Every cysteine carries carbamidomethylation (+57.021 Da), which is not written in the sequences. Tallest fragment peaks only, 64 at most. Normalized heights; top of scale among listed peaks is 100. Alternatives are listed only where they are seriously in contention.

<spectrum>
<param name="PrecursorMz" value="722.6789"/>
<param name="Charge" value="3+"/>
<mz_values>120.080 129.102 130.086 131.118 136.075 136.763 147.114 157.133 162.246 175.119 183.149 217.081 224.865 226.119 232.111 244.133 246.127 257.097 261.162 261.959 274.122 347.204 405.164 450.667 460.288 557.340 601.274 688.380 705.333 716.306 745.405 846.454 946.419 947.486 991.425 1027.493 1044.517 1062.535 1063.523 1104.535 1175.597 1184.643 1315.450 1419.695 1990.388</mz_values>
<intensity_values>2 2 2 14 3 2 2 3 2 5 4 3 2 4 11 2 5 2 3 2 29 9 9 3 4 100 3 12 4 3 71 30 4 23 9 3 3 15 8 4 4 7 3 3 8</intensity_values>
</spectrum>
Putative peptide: LCMVDKDELDTTGMPLTAR
Posterior probability: 0.99
Alternative assignments: none found
Calculated mass: 2165.0167 Da
Intensity explained: 69%
Backbone bonds with an ion: 12 of 18
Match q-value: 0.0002
Interpreted peaks:
175.119 y1
217.081 internal DT
246.127 a2
274.122 b2
347.204 y3
405.164 b3
460.288 y4
557.340 y5
601.274 b10-H2O^2
688.380 y6
745.405 y7
846.454 y8
991.425 b8
1044.517 y10-H2O
1062.535 y10
1419.695 y13

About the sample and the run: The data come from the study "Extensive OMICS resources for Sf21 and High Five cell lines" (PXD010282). The study's record names Spodoptera frugiperda and Trichoplusia ni. Experimental condition: strain: High Five; material: cells; extract: tryptic peptides, high pH reversed-phase prefractionated; method: MaxQuant Andromeda peak list, HCD FTMS. The peptides result from digestion with trypsin. Fragment m/z values are singly charged equivalents where a charge could be assigned, and as recorded otherwise.